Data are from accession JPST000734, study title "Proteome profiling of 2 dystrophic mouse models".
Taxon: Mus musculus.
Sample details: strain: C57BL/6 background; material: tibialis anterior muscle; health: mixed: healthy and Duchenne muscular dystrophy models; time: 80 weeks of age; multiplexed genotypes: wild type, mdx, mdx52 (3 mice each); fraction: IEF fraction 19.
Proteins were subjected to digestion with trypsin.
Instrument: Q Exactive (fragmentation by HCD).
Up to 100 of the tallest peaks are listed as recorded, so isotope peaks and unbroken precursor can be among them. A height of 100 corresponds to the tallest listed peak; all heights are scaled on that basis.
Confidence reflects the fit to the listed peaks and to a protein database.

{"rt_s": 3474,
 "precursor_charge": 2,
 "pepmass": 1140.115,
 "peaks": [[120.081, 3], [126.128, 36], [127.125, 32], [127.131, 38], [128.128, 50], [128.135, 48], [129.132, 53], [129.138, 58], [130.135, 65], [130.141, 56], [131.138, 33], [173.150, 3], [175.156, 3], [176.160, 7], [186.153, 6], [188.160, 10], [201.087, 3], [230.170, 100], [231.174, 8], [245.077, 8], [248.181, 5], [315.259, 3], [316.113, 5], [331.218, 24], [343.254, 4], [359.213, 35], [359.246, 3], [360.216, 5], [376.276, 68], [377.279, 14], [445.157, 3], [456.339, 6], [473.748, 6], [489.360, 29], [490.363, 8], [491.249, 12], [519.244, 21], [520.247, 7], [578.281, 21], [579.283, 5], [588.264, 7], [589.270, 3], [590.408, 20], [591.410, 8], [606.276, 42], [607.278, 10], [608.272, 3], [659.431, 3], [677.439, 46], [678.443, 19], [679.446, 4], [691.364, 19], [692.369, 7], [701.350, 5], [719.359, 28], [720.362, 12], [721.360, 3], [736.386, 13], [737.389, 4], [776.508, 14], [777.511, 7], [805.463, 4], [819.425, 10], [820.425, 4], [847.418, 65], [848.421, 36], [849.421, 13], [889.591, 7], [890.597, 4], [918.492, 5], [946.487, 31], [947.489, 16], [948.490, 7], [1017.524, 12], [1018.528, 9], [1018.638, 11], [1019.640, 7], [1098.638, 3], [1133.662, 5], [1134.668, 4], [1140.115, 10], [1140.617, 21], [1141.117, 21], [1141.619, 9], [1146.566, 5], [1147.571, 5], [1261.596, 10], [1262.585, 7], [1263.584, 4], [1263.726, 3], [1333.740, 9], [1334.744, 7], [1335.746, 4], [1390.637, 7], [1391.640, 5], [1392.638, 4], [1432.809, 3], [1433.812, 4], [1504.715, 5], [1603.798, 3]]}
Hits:
1. [TMT6plex]-EC[Carbamidomethyl]SLQVAEDELVSTLK[TMT6plex], probability 99%
Formula: C92[13C]8H169N21[15N]2O34S; Cleavages seen: 15 of 15; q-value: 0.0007; Measured neutral mass: 2278.215 Da; Order not fixed by the main ion series: none
Interpreted peaks: 126.128 reporter ion; 127.125 reporter ion; 127.131 reporter ion; 128.128 reporter ion; 128.135 reporter ion; 129.132 reporter ion; 129.138 reporter ion; 130.135 reporter ion; 130.141 reporter ion; 131.138 reporter ion; 201.087 internal AE; 230.170 intact tag; 231.174 intact tag M+1; 245.077 internal ED; 316.113 internal AED; 331.218 a1; 359.213 b1; 359.246 y1-17; 360.216 b1 M+1; 376.276 y1; 377.279 y1 M+1; 445.157 internal AEDE; 489.360 y2; 490.363 y2 M+1; 491.249 a2; 519.244 b2; 520.247 b2 M+1; 578.281 a3; 579.283 a3 M+1; 588.264 b3-18; 589.270 b3-18 M+1; 590.408 y3; 591.410 y3 M+1; 606.276 b3; 607.278 b3 M+1; 659.431 y4-18; 677.439 y4; 678.443 y4 M+1; 679.446 y4 M+2; 691.364 a4; 692.369 a4 M+1; 701.350 b4-18; 719.359 b4; 720.362 b4 M+1; 721.360 b4 M+2; 776.508 y5; 777.511 y5 M+1; 819.425 a5; 820.425 a5 M+1; 847.418 b5; 848.421 b5 M+1; 849.421 b5 M+2; 889.591 y6; 890.597 y6 M+1; 918.492 a6; 946.487 b6; 947.489 b6 M+1; 948.490 b6 M+2; 1017.524 b7; 1018.528 b7 M+1; 1018.638 y7; 1019.640 y7 M+1; 1133.662 y8; 1134.668 y8 M+1; 1140.115 p^2; 1140.617 p^2 M+1; 1141.117 p^2 M+2; 1141.619 p^2 M+3; 1146.566 b8; 1147.571 b8 M+1; 1261.596 b9; 1333.740 y10; 1334.744 y10 M+1; 1335.746 y10 M+2; 1390.637 b10; 1391.640 b10 M+1; 1392.638 b10 M+2; 1432.809 y11; 1433.812 y11 M+1